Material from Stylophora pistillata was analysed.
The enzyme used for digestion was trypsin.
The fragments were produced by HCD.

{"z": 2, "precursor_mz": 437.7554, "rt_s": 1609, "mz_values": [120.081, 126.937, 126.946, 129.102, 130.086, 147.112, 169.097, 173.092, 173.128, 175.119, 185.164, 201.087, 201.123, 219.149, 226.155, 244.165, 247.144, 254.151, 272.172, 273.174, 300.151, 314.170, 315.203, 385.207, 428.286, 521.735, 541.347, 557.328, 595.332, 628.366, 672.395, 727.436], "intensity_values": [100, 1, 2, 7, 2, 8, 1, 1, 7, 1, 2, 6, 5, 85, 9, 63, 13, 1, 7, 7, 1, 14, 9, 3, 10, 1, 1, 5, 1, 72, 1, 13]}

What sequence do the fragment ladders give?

Precursor neutral mass is 873.496 Da (m/z 437.7554, charge state 2+).

Series: y; read from: C-terminus; start: water plus a proton (19.018):
y1 147.112: +128.094 = K
y2 244.165: +97.053 = P
y3 315.203: +71.038 = A
y4 428.286: +113.083 = L/I
y5 557.328: +129.042 = E
y6 628.366: +71.038 = A
y7 727.436: +99.070 = V
Delta (MH+ - last y): 147.07 = F

The match is FVAELAPK (calculated mass 873.496 Da). The masses do not tell L from I, so that choice is not read from the ladders.

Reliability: confident
What each peak is:
* 120.08 = immonium F
* 219.15 = a2
* 628.37 = y6
* 244.17 = y2
* 314.17 = internal-AEL
* 247.14 = b2
* 727.44 = y7
* 428.29 = y4
* 315.20 = y3
* 226.16 = y2-H2O
* 147.11 = y1
* 129.10 = y1-H2O
* 201.09 = internal-AE
* 557.33 = y5
* 385.21 = internal-AELA
* 130.09 = y1-NH3
* 173.09 = internal-AE-CO
* 169.10 = internal-AP